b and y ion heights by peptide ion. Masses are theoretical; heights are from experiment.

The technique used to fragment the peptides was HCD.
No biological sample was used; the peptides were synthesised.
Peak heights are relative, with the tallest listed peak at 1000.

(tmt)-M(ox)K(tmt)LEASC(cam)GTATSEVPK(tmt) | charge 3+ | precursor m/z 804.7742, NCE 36
237.168:30 "y2++"
376.276:100 "y1"
473.328:1000 "y2"
488.799:50 "b4++"
524.317:20 "b5++"
567.833:20 "b6++"
572.397:140 "y3"
647.849:40 "b7++"
676.359:50 "b8++"
701.440:70 "y4"
726.883:100 "b9++"
762.402:80 "b10++"
788.472:160 "y5"
812.926:50 "b11++"
856.442:30 "b12++"
889.519:200 "y6"
920.963:70 "b13++"
960.556:70 "y7"
970.497:30 "b14++"
976.590:20 "b4"
1018.559:20 "y15++"
1047.627:10 "b5"
1061.604:20 "y8"
1118.625:40 "y9"
1134.659:10 "b6"
1278.656:20 "y10"
1365.688:10 "y11"
1436.725:10 "y12"
1452.759:10 "b9"

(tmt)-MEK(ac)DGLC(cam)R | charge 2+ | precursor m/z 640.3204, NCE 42
175.119:610 "y1"
335.150:70 "y2"
361.211:190 "b1"
448.234:40 "y3"
490.253:200 "b2"
505.255:1000 "y4"
620.282:50 "y5"
660.359:80 "b3"
775.386:290 "b4"
790.388:90 "y6"
832.407:220 "b5"
945.491:40 "b6"
1105.522:40 "b7"

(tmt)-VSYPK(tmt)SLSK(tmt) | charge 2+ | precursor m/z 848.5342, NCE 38
329.239:740 "b1"
376.276:370 "y1"
416.271:870 "b2"
463.308:350 "y2"
517.326:80 "b5++"
559.371:890 "y6++"
576.392:190 "y3"
579.334:620 "b3"
617.384:90 "b7++"
640.903:230 "y7++"
660.900:90 "b8++"
663.424:380 "y4"
684.419:440 "y8++"
1020.682:130 "y5"
1033.645:110 "b5"
1117.734:1000 "y6"
1120.677:130 "b6"
1233.761:90 "b7"
1280.798:190 "y7"
1320.793:70 "b8"
1367.830:440 "y8"

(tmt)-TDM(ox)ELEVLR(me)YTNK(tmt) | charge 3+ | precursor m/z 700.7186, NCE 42
331.218:370 "b1"
376.276:490 "y1"
446.245:1000 "b2"
462.777:30 "y5++"
490.319:480 "y2"
519.319:30 "y6++"
568.853:240 "y7++"
591.366:640 "y3"
593.280:50 "b3"
633.374:60 "y8++"
673.863:30 "b9++"
689.916:160 "y9++"
722.323:190 "b4"
754.430:910 "y4"
835.407:60 "b5"
964.449:120 "b6"
1063.518:40 "b7"
1724.873:160 "b12"